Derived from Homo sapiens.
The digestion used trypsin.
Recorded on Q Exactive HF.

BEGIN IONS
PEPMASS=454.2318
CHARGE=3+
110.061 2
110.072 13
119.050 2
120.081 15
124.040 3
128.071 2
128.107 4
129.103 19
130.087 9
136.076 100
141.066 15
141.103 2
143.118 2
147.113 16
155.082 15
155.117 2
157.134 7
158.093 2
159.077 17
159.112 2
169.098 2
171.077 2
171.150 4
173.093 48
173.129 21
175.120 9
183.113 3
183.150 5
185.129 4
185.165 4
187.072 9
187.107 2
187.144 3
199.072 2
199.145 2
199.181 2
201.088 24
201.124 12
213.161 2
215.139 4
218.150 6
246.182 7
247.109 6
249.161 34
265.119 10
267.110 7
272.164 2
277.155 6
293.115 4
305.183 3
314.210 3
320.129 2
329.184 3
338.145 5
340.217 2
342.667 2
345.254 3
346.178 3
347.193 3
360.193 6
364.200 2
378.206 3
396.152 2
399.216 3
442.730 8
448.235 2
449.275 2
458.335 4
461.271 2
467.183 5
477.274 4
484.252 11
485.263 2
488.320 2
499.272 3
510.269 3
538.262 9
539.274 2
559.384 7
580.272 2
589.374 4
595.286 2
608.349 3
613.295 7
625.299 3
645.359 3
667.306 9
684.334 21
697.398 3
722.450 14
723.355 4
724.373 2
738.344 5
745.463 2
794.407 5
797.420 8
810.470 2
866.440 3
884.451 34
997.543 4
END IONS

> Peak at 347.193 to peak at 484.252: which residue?
The difference is 137.059, which corresponds to histidine (H), residue mass 137.059.

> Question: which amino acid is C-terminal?
K, that is, lysine.

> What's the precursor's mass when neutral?
Applying (m/z − 1.00728) × 3 yields 1359.674 Da.

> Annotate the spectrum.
{"imm H": 110.07, "y_1-H2O": 129.10, "y_1-NH3": 130.09, "imm Y": 136.08, "y_1": 147.11, "LA-CO internal": 157.13, "a_2": 173.09, "LA internal": 185.13, "b_2": 201.09, "y_2-NH3": 201.12, "y_2": 218.15, "YI-CO internal": 249.16, "EY-CO internal": 265.12, "EH internal": 267.11, "SLA internal": 272.16, "YI internal": 277.16, "EY internal": 293.12, "ISL internal": 314.21, "y_3-H2O": 329.18, "AEH internal": 338.15, "y_6(2+)": 342.67, "y_3": 347.19, "EHE internal": 396.15, "y_7(2+)": 399.22, "y_8(2+)": 442.73, "YISL internal": 477.27, "y_4": 484.25, "y_9(2+)": 499.27, "y_5-H2O": 595.29, "y_5": 613.30, "y_6-NH3": 667.31, "y_6": 684.33, "y_7": 797.42, "y_8-H2O": 866.44, "y_8": 884.45, "y_9": 997.54}

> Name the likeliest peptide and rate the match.
AEYISLAEHEAK
Confidence: very strong

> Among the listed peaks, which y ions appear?
y1, y2, y3, y4, y5, y6, y7, y8 and y9.

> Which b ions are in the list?
b2.

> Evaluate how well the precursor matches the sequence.
Calculation gives m/z 454.2296, hence an error of +4.8 ppm.

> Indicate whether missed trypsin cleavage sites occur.
The peptide contains none.